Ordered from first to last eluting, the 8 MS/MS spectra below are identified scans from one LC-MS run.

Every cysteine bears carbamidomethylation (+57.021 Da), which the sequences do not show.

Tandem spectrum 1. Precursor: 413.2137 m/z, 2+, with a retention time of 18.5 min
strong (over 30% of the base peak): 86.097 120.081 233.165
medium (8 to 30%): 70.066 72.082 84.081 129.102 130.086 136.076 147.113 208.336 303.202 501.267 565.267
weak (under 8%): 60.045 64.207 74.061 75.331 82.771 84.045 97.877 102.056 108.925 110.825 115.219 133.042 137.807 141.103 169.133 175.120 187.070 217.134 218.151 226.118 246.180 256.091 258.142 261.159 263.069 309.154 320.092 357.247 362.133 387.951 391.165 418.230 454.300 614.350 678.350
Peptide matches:
1) FIM(ox)DGVK (99%)
Calculated mass: 824.4102 Da
Matched peaks: 147.11 (y1) | 246.18 (y2) | 303.20 (y3) | 418.23 (y4) | 565.27 (y5) | 678.35 (y6) | 261.16 (b2) | 129.10 (y1-H2O) | 130.09 (y1-NH3) | 501.27 (y5-CH4SO) | 614.35 (y6-CH4SO) | 233.17 (a2) | 263.07 (int M(ox)D) | 320.09 (int M(ox)DG) | 72.08 (immonium V) | 84.08 (immonium K-NH3) | 86.10 (immonium L/I) | 120.08 (immonium F)

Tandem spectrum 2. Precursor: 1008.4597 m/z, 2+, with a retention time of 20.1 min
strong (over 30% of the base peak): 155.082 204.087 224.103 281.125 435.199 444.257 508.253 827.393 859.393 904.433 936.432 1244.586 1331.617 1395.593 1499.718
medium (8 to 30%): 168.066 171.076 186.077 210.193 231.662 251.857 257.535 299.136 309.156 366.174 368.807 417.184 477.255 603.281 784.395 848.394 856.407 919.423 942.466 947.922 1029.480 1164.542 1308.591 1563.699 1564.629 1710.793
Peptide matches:
1) SGPGPGPASGSASSAGPADSVM(ox)R (90%)
Calculated mass: 2014.9014 Da
Matched peaks: 508.25 (y4) | 848.39 (y8) | 919.42 (y9) | 1164.54 (y12) | 1308.59 (y14) | 1395.59 (y15) | 1563.70 (y17) | 859.39 (y19++) | 936.43 (y21++) | 299.14 (b4) | 444.26 (y4-CH4SO) | 784.40 (y8-CH4SO) | 942.47 (y10-CH4SO) | 1244.59 (y14-CH4SO) | 1331.62 (y15-CH4SO) | 1499.72 (y17-CH4SO) | 827.39 (y19-CH4SO++) | 904.43 (y21-CH4SO++) | 224.10 (b3-H2O) | 281.13 (b4-H2O) | 435.20 (b6-H2O) | 603.28 (b8-H2O) | 155.08 (int GP) | 309.16 (int GPGP)

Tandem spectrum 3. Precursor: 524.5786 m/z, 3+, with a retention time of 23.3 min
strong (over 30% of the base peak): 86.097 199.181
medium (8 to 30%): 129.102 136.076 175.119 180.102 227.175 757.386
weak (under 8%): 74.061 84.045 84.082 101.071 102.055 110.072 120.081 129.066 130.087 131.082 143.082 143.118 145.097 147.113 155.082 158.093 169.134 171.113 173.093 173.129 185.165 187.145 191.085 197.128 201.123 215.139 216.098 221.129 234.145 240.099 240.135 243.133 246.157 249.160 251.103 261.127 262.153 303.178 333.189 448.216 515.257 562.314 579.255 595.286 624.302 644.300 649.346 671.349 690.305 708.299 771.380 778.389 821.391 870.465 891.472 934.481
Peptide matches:
1) LM(ox)ASDM(ox)IESCVKR (99%)
Calculated mass: 1570.7153 Da
Matched peaks: 175.12 (y1) | 562.31 (y4) | 649.35 (y5) | 778.39 (y6) | 891.47 (y7) | 261.13 (b2) | 158.09 (y1-NH3) | 197.13 (b2-CH4SO) | 690.31 (b12-H2O++) | 84.05 (immonium E-H2O) | 84.08 (immonium K-NH3) | 86.10 (immonium L/I) | 102.06 (immonium E)

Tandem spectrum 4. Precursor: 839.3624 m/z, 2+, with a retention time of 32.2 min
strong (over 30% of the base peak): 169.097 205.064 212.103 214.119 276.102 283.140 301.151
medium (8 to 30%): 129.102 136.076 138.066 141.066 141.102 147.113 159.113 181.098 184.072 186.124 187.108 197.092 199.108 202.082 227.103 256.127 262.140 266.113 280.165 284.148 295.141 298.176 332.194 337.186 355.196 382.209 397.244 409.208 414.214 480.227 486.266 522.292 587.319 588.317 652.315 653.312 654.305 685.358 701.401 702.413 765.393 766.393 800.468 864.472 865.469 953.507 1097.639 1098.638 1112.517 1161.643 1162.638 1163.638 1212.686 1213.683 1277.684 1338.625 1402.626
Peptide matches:
1) M(ox)GAPESGM(ox)AEYLFDK (99%)
Calculated mass: 1676.7062 Da
Matched peaks: 147.11 (y1) | 262.14 (y2) | 409.21 (y3) | 522.29 (y4) | 685.36 (y5) | 1402.63 (y12) | 205.06 (b2) | 276.10 (b3) | 129.10 (y1-H2O) | 1338.63 (y12-CH4SO) | 141.07 (b2-CH4SO) | 212.10 (b3-CH4SO) | 136.08 (immonium Y)

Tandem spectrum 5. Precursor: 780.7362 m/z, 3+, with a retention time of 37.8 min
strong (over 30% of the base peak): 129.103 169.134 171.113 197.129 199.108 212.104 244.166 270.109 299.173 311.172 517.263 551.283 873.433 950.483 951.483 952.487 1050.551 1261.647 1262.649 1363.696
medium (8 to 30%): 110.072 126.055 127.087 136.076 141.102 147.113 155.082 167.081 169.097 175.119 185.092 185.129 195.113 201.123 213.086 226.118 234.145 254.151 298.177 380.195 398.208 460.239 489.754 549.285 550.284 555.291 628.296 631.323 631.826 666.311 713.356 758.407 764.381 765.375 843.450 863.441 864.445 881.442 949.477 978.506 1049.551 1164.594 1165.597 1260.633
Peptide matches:
1) LKGDVSSVGLEGPDIDLQGPESK (90%)
Calculated mass: 2339.1856 Da
Matched peaks: 147.11 (y1) | 234.15 (y2) | 460.24 (y4) | 517.26 (y5) | 758.41 (y7) | 873.43 (y8) | 843.45 (b9) | 129.10 (y1-H2O) | 628.30 (y6-NH3) | 141.10 (b3-H2O++) | 199.11 (b4-NH3++)

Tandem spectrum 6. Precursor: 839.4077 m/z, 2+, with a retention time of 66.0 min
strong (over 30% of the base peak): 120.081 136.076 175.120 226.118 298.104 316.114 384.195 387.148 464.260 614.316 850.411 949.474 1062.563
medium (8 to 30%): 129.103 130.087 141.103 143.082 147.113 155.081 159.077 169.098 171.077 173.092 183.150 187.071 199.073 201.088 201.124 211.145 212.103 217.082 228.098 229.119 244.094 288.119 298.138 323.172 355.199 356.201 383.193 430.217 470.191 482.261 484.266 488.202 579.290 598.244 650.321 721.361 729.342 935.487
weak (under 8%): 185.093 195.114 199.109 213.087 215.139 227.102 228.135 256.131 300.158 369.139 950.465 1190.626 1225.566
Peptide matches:
1) (ac)-GSEATQLVEAADFAAR (99%)
Calculated mass: 1676.8006 Da
Matched peaks: 175.12 (y1) | 464.26 (y4) | 579.29 (y5) | 650.32 (y6) | 721.36 (y7) | 850.41 (y8) | 949.47 (y9) | 1062.56 (y10) | 1190.63 (y11) | 187.07 (b2) | 316.11 (b3) | 387.15 (b4) | 488.20 (b5) | 729.34 (b7) | 298.10 (b3-H2O) | 369.14 (b4-H2O) | 470.19 (b5-H2O) | 598.24 (b6-H2O) | 159.08 (a2) | 288.12 (a3) | 143.08 (int AA) | 155.08 (int AT-H2O) | 173.09 (int AT) | 199.07 (int SE-H2O) | 201.09 (int EA) | 201.12 (int VE-CO) | 217.08 (int SE) | 229.12 (int VE) | 300.16 (int VEA) | 120.08 (immonium F)

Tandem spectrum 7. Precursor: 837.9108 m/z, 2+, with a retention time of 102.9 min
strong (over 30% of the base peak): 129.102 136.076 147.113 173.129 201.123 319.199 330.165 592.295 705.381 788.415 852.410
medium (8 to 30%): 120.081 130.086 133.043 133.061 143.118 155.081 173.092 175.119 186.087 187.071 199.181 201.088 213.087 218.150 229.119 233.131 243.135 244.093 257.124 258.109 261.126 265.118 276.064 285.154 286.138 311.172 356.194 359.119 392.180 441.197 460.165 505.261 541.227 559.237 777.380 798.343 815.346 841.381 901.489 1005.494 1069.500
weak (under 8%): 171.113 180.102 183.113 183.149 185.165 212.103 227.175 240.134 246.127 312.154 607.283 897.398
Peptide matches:
1) SLEYLDLSFNQM(ox)AK (99%)
Calculated mass: 1673.7971 Da
Matched peaks: 147.11 (y1) | 218.15 (y2) | 607.28 (y5) | 841.38 (y7) | 1069.50 (y9) | 201.12 (b2) | 330.17 (b3) | 129.10 (y1-H2O) | 130.09 (y1-NH3) | 1005.49 (y9-CH4SO) | 183.11 (b2-H2O) | 312.15 (b3-H2O) | 173.13 (a2) | 392.18 (int YLD) | 505.26 (int YLDL) | 120.08 (immonium F) | 136.08 (immonium Y)

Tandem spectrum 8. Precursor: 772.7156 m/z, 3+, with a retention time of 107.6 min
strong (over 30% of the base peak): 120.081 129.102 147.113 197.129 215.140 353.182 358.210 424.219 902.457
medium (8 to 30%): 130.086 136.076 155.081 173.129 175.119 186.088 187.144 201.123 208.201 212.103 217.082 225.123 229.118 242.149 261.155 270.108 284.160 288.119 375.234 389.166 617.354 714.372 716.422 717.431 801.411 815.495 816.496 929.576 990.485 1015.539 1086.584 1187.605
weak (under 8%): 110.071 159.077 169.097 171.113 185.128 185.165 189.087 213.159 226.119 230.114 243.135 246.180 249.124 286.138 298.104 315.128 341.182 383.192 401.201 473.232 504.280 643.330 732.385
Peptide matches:
1) ANEADAVTLDGGLVFEAGLDPNK (90%)
Calculated mass: 2315.1281 Da
Matched peaks: 147.11 (y1) | 261.16 (y2) | 358.21 (y3) | 473.23 (y4) | 643.33 (y6) | 714.37 (y7) | 990.49 (y9) | 186.09 (b2) | 315.13 (b3) | 129.10 (y1-H2O) | 130.09 (y1-NH3) | 341.18 (y3-NH3) | 298.10 (b3-NH3) | 242.15 (int AGL) | 286.14 (int DAV) | 383.19 (int GLDP) | 120.08 (immonium F)

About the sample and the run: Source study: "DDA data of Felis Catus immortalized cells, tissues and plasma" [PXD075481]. Origin (species): Felis catus. Tissue homogenized in 8 M urea, reduced (TCEP), alkylated (iodoacetamide), trypsin digested, C18 cleaned; nanoLC DDA on Q Exactive HF, mostly 4 h gradients, three replicate runs per tissue. The protease here was trypsin. The peptide ions were fragmented by HCD; the mass spectrometer was Q Exactive HF.